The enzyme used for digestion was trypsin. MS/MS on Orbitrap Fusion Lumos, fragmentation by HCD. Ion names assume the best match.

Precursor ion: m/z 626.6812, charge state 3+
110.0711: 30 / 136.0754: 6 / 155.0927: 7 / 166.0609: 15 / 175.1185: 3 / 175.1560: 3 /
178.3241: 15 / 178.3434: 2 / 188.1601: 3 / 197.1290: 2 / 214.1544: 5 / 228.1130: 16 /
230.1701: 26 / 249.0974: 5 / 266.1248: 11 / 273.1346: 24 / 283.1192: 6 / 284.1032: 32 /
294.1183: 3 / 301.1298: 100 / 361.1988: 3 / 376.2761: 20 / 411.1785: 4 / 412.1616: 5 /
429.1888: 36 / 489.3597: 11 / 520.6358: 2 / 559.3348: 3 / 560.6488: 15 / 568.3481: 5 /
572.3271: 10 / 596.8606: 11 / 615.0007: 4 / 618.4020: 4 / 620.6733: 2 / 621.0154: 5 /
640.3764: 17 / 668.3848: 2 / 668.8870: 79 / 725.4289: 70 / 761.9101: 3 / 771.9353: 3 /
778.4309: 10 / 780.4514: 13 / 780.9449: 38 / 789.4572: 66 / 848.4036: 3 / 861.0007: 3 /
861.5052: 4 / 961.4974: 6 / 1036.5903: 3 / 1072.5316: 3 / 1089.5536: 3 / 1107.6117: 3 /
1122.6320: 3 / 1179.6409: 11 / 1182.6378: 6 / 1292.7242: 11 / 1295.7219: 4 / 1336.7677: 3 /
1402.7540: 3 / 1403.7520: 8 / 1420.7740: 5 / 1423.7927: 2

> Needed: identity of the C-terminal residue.
Lysine [K].

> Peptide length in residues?
12 residues.

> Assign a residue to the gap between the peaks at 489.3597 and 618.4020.
A gap of 129.0423 fits glutamate (E), residue mass 129.0426.

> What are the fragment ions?
| m/z | ion |
|---|---|
| 110.0711 | imm(H) |
| 136.0754 | imm(Y) |
| 230.1701 | cleaved tag |
| 266.1248 | int. HQ |
| 273.1346 | a2 |
| 283.1192 | b2-H2O |
| 301.1298 | b2 |
| 376.2761 | y1 |
| 411.1785 | b3-H2O |
| 412.1616 | b3-NH3 |
| 429.1888 | b3 |
| 489.3597 | y2 |
| 568.3481 | y5++ |
| 572.3271 | y11+++ |
| 596.8606 | y6++ |
| 618.4020 | y3 |
| 620.6733 | p-H2O+++ |
| 640.3764 | y7++ |
| 668.8870 | y8++ |
| 725.4289 | y9++ |
| 778.4309 | y4 |
| 780.4514 | y10-H2O++ |
| 780.9449 | y10-NH3++ |
| 789.4572 | y10++ |
| 1336.7677 | y8 |

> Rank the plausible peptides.
1. YHQIGSGK(+229.16)C(+57.02)EIK(+229.16) - near certain, 99%